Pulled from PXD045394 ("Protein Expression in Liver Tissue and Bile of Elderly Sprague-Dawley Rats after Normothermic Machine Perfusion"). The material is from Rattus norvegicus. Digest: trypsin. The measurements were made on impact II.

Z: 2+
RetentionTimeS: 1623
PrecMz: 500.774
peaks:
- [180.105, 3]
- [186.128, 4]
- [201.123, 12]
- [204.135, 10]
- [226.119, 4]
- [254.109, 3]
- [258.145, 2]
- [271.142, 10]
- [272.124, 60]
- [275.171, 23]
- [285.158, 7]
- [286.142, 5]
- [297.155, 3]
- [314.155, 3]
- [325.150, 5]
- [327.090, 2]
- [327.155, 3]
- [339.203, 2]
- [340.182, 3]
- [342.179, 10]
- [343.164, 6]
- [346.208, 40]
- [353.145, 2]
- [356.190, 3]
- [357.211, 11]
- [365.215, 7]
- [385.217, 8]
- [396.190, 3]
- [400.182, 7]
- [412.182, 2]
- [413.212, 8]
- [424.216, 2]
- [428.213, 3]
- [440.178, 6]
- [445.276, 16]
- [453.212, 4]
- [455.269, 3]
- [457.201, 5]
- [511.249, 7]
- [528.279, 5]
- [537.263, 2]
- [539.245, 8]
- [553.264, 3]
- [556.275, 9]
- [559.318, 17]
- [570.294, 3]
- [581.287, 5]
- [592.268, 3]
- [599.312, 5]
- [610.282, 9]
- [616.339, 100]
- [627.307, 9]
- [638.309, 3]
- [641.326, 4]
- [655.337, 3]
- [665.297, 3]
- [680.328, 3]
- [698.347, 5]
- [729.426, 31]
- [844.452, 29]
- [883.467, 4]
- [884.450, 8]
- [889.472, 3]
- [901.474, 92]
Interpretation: VGDLGNVAAGK (prob. 0.99)
Chemical formula: C42H73N13O15; Monoisotopic mass: 999.5349 Da; Explained intensity: 76%; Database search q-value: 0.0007; Order not shown by the fragments: G10-K11
Matched peaks: 204.135 -> y2, 258.145 -> y3-NH3, 271.142 -> internal GNV, 272.124 -> b3, 275.171 -> y3, 285.158 -> internal LGN, 286.142 -> internal GDL, 342.179 -> internal GNVA, 346.208 -> y4, 356.190 -> internal NVAA, 365.215 -> y8^2, 400.182 -> internal DLGN, 424.216 -> b5-H2O, 445.276 -> y5, 528.279 -> a6, 539.245 -> b6-NH3, 556.275 -> b6, 559.318 -> y6, 599.312 -> y7-NH3, 616.339 -> y7, 638.309 -> b7-NH3, 655.337 -> b7, 729.426 -> y8, 844.452 -> y9, 883.467 -> y10-H2O, 884.450 -> y10-NH3, 901.474 -> y10